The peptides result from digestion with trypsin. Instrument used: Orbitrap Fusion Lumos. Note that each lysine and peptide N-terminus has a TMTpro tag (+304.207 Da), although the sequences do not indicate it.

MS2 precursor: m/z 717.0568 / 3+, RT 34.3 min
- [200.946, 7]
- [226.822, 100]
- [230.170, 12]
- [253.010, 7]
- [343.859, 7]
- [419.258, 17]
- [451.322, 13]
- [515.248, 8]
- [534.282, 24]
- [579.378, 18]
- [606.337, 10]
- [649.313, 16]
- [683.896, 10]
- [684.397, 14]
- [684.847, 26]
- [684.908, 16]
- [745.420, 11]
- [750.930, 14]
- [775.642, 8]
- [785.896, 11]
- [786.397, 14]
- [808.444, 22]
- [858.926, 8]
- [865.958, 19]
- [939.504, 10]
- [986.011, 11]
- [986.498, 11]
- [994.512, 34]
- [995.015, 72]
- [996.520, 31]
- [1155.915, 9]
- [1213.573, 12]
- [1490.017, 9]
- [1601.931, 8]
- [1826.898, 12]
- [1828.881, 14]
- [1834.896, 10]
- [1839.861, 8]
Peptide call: NN(+0.98)DKESTGDQK
P(correct): 99%
Other candidates: nothing close
Chemical formula: C71[13C]21H152N18[15N]6O33 | Calculated mass: 2148.1480 Da | Error: +0.3 ppm | Intensity explained: 27% | Protein: Molybdopterin oxidoreductase, iron-sulfur binding subunit (hmoA, Q6MML9) | Residues the ladder does not order: K4-E5, S6-D9
Annotated peaks:
m/z 419.258: b1
m/z 451.322: y1
m/z 534.282: b2
m/z 579.378: y2
m/z 649.313: b3
m/z 750.930: y8²⁺
m/z 785.896: b9²⁺
m/z 786.397: b9²⁺ isotope
m/z 808.444: y9²⁺
m/z 865.958: y10²⁺
m/z 939.504: y6